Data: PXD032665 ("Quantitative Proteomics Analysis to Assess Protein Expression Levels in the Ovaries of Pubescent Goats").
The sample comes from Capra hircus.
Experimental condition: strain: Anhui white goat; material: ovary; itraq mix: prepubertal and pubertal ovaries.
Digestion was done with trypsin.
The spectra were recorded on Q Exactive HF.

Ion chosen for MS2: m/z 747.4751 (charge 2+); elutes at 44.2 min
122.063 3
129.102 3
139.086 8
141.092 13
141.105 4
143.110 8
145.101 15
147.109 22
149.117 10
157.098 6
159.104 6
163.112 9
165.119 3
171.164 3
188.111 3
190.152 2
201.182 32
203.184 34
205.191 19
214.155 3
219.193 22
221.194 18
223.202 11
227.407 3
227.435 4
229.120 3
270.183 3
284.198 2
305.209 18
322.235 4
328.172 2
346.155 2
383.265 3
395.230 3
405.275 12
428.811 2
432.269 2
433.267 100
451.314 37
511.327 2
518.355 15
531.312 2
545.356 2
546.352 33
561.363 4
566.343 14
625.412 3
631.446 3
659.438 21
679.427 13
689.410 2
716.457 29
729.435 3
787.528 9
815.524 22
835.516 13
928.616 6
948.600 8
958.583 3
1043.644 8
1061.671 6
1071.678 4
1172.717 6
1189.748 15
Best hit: [iTRAQ8plex]-QILGVIDK[iTRAQ8plex]
Probability correct: 0.99
Chemical formula: C54[13C]14H120N16[15N]2O18 | Precursor neutral mass: 1492.936 Da | Order not fixed by the main ion series: none
Interpreted peaks:
122.063 3 n/a
129.102 3 int. GV-CO
139.086 8 n/a
141.092 13 n/a
141.105 4 n/a
143.110 8 n/a
145.101 15 n/a
147.109 22 n/a
149.117 10 n/a
157.098 6 int. GV
159.104 6 n/a
163.112 9 n/a
165.119 3 n/a
171.164 3 n/a
188.111 3 n/a
190.152 2 n/a
201.182 32 n/a
203.184 34 n/a
205.191 19 n/a
214.155 3 n/a
219.193 22 n/a
221.194 18 n/a
223.202 11 n/a
227.407 3 n/a
227.435 4 n/a
229.120 3 int. ID
270.183 3 n/a
284.198 2 int. ILG
305.209 18 intact tag
322.235 4 n/a
328.172 2 n/a
346.155 2 n/a
383.265 3 int. ILGV
395.230 3 n/a
405.275 12 a1
428.811 2 n/a
432.269 2 n/a
433.267 100 b1
451.314 37 y1
511.327 2 n/a
518.355 15 a2
531.312 2 n/a
545.356 2 n/a
546.352 33 b2
561.363 4 n/a
566.343 14 y2
625.412 3 n/a
631.446 3 a3
659.438 21 b3
679.427 13 y3
689.410 2 n/a
716.457 29 b4
729.435 3 n/a
787.528 9 a5
815.524 22 b5
835.516 13 y5
928.616 6 b6
948.600 8 y6
958.583 3 n/a
1043.644 8 b7
1061.671 6 y7
1071.678 4 n/a
1172.717 6 n/a
1189.748 15 n/a